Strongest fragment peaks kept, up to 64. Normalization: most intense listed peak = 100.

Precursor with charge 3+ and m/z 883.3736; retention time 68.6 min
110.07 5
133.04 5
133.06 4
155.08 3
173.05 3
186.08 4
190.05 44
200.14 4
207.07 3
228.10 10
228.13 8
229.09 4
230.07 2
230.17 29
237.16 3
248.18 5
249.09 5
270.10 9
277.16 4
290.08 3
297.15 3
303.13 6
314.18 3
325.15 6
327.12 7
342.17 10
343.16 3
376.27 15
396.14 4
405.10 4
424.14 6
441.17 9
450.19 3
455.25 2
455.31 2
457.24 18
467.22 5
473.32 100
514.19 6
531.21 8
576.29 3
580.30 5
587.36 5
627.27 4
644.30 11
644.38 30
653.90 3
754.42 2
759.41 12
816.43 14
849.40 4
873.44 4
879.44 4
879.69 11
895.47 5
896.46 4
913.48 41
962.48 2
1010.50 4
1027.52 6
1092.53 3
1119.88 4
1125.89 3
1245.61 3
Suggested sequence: (+42.01)-M(+15.99)LNNLTDC(+57.02)EDGDGGANPGDGNPK(+229.16) [99%]
Calculated mass: 2647.1329 Da; Matched intensity: 81%; Order not shown by the fragments: T6-A15
Fragment assignments: 133.04: immonium C(cam), 155.08: int. PG, 173.05: int. DG, 186.08: int. AN, 190.05: b1, 200.14: int. LN-CO, 228.13: int. LN, 229.09: int. NN, 230.07: int. GDG, 230.17: whole tag, 237.16: y2++, 270.10: int. PGD, 290.08: int. C(+57.02)E, 303.13: b2, 314.18: y4-NH3++, 327.12: int. PGDG, 342.17: int. LNN, 376.27: y1, 405.10: int. DC(+57.02)E, 441.17: int. PGDGN, 455.25: int. LNNL, 455.31: y2-H2O, 457.24: y7++, 467.22: b4-CH4SO, 473.32: y2, 514.19: b4-NH3, 531.21: b4, 580.30: b5-CH4SO, 587.36: y3, 627.27: b5-NH3, 644.30: b5, 644.38: y4, 759.41: y5, 816.43: y6, 895.47: y7-H2O, 896.46: y7-NH3, 913.48: y7, 1010.50: y8-NH3, 1027.52: y8

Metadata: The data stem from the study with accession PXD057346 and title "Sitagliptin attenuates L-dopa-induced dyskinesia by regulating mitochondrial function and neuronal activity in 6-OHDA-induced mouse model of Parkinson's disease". The sample comes from Mus musculus. The sample: run type: fraction series; material: striatum; mixed conditions: vehicle + L-dopa and sitagliptin + L-dopa; fraction: fraction 09. Peptides were generated by digestion with trypsin. The instrument was Orbitrap Exploris 240, and the fragmentation method was HCD.